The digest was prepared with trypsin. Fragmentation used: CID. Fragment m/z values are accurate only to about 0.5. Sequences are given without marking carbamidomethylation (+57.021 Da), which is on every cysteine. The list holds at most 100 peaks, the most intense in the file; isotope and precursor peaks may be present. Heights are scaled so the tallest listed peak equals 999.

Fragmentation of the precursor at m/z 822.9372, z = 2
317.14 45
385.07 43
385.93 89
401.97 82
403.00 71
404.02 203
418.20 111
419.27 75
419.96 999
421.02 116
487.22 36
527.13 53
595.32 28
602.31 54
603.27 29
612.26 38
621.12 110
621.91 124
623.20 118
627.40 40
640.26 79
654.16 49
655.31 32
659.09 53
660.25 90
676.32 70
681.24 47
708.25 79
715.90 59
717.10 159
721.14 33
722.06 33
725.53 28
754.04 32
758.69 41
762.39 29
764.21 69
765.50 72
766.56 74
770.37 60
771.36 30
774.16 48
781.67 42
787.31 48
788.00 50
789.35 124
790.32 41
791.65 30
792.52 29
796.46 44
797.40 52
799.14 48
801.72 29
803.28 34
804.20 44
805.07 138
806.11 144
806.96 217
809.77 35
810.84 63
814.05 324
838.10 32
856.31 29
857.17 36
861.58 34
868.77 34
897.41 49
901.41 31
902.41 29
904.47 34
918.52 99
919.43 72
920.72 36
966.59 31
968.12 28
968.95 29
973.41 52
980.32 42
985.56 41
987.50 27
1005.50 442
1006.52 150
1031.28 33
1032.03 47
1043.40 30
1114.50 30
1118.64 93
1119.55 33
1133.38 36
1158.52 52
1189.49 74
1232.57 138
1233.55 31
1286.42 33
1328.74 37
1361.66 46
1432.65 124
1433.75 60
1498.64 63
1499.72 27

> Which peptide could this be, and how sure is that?
1. IVAENLSEEEITGLK (almost certain)

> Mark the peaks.
| m/z | ion |
|---|---|
| 317.14 | y(3)+ |
| 418.20 | y(4)+ |
| 660.25 | y(6)+ |
| 789.35 | y(7)+ |
| 918.52 | y(8)+ |
| 1005.50 | y(9)+ |
| 1118.64 | y(10)+ |
| 1232.57 | y(11)+ |
| 1361.66 | y(12)+ |
| 1432.65 | y(13)+ |
| 717.10 | y(13)++ |
| 527.13 | b(5)+ |
| 640.26 | b(6)+ |
| 856.31 | b(8)+ |
| 985.56 | b(9)+ |
| 1114.50 | b(10)+ |
| 1328.74 | b(12)+ |
| 1498.64 | b(14)+ |
| 901.41 | y(8)-NH3+ |
| 987.50 | y(9)-H2O+ |
| 623.20 | b(6)-NH3+ |
| 612.26 | a(6)+ |
| 814.05 | p-H2O++ |
| 790.32 | y(7)+ isotope |
| 919.43 | y(8)+ isotope |
| 1006.52 | y(9)+ isotope |
| 1119.55 | y(10)+ isotope |
| 1233.55 | y(11)+ isotope |
| 1433.75 | y(13)+ isotope |
| 1499.72 | b(14)+ isotope |

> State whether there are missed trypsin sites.
None present.

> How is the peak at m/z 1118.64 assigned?
Peak m/z 1118.64 -> y(10)+: the last 10 residues (LSEEEITGLK), charge 1+.

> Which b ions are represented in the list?
b5, b6, b8, b9, b10, b12 and b14.